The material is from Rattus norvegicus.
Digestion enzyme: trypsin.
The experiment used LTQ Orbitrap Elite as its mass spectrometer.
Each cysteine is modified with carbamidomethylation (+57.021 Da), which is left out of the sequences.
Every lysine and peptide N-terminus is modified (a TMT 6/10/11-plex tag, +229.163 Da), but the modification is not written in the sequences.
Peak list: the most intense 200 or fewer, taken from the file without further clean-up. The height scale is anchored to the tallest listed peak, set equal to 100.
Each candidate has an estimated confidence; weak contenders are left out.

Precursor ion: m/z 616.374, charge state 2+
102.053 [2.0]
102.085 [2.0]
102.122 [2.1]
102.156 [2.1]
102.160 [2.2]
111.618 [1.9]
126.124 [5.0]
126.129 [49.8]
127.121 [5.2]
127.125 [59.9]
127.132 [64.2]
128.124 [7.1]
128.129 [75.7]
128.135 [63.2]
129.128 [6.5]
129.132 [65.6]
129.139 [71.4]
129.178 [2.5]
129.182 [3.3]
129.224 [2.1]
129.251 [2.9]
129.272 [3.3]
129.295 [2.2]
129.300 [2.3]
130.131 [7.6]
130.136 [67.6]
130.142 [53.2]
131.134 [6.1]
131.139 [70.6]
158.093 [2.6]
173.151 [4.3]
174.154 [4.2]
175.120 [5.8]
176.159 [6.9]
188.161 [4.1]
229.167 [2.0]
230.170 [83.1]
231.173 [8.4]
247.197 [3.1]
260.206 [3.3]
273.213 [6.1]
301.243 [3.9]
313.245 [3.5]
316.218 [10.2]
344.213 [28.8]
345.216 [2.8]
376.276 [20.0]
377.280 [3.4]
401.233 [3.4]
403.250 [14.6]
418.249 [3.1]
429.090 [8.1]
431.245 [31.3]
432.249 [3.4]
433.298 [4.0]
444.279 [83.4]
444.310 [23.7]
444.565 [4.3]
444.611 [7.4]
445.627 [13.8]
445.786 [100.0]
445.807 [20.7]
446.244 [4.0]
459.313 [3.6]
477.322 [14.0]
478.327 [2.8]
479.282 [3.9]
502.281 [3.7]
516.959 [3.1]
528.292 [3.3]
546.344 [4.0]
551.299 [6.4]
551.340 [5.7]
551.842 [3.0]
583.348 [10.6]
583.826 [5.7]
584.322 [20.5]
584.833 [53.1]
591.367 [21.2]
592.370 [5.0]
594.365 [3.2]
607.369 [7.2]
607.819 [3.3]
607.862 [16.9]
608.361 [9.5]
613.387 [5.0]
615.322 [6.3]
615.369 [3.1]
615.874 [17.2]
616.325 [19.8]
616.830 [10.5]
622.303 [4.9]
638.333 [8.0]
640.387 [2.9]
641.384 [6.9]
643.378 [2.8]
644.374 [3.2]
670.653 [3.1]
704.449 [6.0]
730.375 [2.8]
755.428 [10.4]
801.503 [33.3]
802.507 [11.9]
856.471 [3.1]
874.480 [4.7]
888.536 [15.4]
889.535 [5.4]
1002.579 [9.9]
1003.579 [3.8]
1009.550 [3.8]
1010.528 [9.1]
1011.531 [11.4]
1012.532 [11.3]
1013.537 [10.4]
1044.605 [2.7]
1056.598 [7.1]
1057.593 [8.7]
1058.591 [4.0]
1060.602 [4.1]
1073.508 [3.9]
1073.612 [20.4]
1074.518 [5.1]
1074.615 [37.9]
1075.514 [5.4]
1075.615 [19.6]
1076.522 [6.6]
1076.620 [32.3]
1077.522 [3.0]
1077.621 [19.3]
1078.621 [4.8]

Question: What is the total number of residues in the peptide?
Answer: Peptide length = 7 residues.

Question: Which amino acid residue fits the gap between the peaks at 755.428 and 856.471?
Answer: The spacing comes out at 101.043. That corresponds to threonine (T), residue mass 101.048.

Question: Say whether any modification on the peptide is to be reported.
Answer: No, nothing to report.

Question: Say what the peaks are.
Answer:
mz,ion
376.276,y1
477.322,y2
591.367,y3
704.449,y4
801.503,y5
888.536,y6
344.213,b1
431.245,b2
641.384,b4
755.428,b5
856.471,b6
459.313,y2-H2O
316.218,a1
403.250,a2
613.387,a4
607.369,p-H2O++
607.862,p-NH3++
230.170,intact tag
126.124,reporter ion
126.129,reporter ion
127.121,reporter ion
127.125,reporter ion
127.132,reporter ion
128.124,reporter ion
128.129,reporter ion
128.135,reporter ion
129.128,reporter ion
129.132,reporter ion
129.139,reporter ion
130.131,reporter ion
130.136,reporter ion
130.142,reporter ion
131.134,reporter ion
131.139,reporter ion
231.173,intact tag 13C
345.216,b1 13C
377.280,y1 13C
432.249,b2 13C
478.327,y2 13C
592.370,y3 13C
608.361,p-NH3++ 13C
802.507,y5 13C
889.535,y6 13C

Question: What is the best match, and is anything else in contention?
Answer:
1. NSPINTK, 99%